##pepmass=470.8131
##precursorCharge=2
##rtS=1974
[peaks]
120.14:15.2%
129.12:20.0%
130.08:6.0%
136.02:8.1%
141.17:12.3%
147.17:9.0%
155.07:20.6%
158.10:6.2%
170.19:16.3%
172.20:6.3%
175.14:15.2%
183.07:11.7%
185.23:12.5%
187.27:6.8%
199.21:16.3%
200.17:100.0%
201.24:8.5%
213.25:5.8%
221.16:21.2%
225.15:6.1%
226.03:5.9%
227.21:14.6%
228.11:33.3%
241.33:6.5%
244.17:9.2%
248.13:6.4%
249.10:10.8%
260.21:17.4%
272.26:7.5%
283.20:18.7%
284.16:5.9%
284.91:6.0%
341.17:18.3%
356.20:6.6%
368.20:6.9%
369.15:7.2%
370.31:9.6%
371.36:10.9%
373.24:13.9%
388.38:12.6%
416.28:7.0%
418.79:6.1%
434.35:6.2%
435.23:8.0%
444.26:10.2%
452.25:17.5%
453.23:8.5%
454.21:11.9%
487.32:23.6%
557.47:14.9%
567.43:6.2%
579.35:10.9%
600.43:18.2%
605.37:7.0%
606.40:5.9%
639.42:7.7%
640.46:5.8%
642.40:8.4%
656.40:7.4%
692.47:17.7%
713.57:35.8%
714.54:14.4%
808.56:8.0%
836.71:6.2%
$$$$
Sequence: NIIIVQLK
Conf.: 99%
Chemical formula: C44H81N11O11
Monoisotopic mass: 939.6117 Da
Matched intensity: 41%
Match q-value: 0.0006
Residues the ladder does not order: N1-I2
Peak annotations:
y1 147.17
y2 260.21
y3 388.38
y4 487.32
y4 2+ 244.17
y5 600.43
y6 713.57
b2 228.11
b3 341.17
b4 454.21
y1-H2O 129.12
y3-H2O 370.31
y7-H2O 808.56
a2 200.17
y6 13C 714.54

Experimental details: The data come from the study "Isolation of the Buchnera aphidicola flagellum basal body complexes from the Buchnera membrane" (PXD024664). Sample: Buchnera aphidicola str. APS (Acyrthosiphon pisum). Experimental condition: strain: APS (symbiont of Acyrthosiphon pisum); material: Buchnera cells isolated from pea aphids; host: Acyrthosiphon pisum line LSR1, 4th instar. Digestion was done with trypsin. The spectra were recorded on Orbitrap Fusion. Low-resolution MS/MS; allow 0.5 m/z on fragment masses.